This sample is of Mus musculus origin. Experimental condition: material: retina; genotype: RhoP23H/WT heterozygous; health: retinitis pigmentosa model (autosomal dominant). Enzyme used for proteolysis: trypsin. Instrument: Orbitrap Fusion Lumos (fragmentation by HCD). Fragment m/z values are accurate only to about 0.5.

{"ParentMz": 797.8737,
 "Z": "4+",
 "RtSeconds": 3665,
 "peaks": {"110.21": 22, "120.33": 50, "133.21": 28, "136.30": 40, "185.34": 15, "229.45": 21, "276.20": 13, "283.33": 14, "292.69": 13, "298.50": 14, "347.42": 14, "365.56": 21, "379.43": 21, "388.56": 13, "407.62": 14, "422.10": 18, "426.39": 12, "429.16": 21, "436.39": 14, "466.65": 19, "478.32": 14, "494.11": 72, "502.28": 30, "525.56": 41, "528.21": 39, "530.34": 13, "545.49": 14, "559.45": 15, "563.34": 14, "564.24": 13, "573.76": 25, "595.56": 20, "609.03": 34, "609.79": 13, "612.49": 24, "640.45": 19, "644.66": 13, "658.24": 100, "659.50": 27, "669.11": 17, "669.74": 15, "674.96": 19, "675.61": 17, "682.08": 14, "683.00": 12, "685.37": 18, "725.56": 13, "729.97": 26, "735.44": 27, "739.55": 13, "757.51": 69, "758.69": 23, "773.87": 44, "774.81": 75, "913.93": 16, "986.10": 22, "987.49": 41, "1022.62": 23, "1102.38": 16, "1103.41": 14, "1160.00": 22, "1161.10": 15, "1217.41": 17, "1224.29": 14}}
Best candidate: YQHTGAVLDC(+57.02)AFYDPTHAWSGGLDHQLK isolated at M+1 - high, 85% / other - very low, 15%
PTMs: carbamidomethylation on C10; Formula: C143H203N39O43S; Calculated monoisotopic mass: 3186.4618 Da; Intensity explained: 43%; Protein: Mitotic checkpoint protein BUB3 (Bub3, Q9WVA3); Residues: 53-80; Taxon: Mus musculus; Precursor neutral mass: 3187.466 Da (M+1 peak)
Peaks accounted for: 658.24 = b6 or y17+++, 774.81 = b20+++, 757.51 = b7, 120.33 = immonium F, 773.87 = y14++, 525.56 = y4, 136.30 = immonium Y, 609.03 = b11++ or y16+++, 735.44 = y6-H2O or y19+++, 758.69 = b7 isotope, 110.21 = immonium H, 1160.00 = y20++, 429.16 = b3, 379.43 = b7++, 674.96 = y12++, 640.45 = y5, 1102.38 = y19++, 530.34 = b4, 725.56 = y13++